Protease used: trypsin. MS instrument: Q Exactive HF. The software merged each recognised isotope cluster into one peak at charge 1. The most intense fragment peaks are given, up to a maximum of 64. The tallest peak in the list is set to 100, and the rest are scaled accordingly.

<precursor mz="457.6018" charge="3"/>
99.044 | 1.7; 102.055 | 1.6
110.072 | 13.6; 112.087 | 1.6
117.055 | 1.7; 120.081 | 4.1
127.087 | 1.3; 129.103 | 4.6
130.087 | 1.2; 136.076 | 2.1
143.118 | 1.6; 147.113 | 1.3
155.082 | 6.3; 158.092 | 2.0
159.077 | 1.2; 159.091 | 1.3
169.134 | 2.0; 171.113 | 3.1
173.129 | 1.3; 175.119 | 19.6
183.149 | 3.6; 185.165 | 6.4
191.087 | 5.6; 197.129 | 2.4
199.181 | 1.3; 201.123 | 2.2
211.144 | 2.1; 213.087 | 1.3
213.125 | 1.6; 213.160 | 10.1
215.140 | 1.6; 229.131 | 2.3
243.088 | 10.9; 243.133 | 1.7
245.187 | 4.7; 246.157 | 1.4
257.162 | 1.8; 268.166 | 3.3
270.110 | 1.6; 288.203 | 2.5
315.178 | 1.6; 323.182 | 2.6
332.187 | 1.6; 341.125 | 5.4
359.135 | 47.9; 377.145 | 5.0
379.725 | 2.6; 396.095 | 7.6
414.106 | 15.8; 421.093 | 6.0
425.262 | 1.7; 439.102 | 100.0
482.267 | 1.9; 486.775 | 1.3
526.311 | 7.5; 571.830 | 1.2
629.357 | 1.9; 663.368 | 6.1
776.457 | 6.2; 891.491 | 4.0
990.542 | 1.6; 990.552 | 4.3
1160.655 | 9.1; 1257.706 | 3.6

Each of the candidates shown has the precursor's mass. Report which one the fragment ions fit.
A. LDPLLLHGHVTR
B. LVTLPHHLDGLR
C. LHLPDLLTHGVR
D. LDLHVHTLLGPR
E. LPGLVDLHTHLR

Option E.

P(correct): 99%
Peak labels:
110.072 → imm. H
112.087 → imm. R-NH3
158.092 → y1-NH3
175.119 → y1
183.149 → a2
211.144 → b2
268.166 → b3
288.203 → y2
323.182 → y5-H2O++
332.187 → y5++
379.725 → y6-H2O++
425.262 → y3
486.775 → y8-H2O++
526.311 → y4
571.830 → y10-H2O++
629.357 → y11++
663.368 → y5
776.457 → y6
990.552 → y8
1160.655 → y10
1257.706 → y11